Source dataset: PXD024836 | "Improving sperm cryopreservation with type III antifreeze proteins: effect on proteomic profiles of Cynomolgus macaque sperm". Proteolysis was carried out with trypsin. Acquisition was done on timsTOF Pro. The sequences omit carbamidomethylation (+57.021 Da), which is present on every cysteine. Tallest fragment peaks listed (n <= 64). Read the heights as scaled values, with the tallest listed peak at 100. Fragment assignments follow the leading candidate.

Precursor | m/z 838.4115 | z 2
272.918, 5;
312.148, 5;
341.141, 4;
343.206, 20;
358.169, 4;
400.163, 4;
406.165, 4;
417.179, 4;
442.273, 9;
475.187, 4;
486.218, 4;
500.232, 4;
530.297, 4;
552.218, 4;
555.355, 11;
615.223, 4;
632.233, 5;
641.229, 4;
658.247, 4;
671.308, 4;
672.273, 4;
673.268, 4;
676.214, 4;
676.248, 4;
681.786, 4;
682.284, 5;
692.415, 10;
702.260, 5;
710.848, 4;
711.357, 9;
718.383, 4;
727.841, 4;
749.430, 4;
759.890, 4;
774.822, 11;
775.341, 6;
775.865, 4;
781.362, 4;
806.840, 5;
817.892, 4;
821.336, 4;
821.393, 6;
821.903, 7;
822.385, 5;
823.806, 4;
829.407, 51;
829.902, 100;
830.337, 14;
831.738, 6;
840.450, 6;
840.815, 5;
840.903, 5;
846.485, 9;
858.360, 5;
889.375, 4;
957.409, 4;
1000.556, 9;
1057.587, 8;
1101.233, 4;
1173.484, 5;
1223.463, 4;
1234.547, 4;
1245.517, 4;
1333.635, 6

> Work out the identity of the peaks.
b3-17	341.141
y3	343.206
b3	358.169
y4	442.273
y5	555.355
b6-18	658.247
y6	692.415
y7	749.430
prec-18^2	829.407
prec-17^2	829.902
b8	830.337
y8	846.485
y10	1000.556
y11	1057.587
b12	1234.547

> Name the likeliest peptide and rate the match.
QQTTCGPGPGHLVPAR
P(correct): 99%

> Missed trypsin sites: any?
It has none.

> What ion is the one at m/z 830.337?
m/z 830.337 is assigned as b8, that is, the first 8 residues (QQTTCGPG), charge 1+.

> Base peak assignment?
Identity of m/z 829.902: prec-17^2 - the whole peptide after loss of ammonia.

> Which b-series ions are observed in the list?
b3, b8 and b12.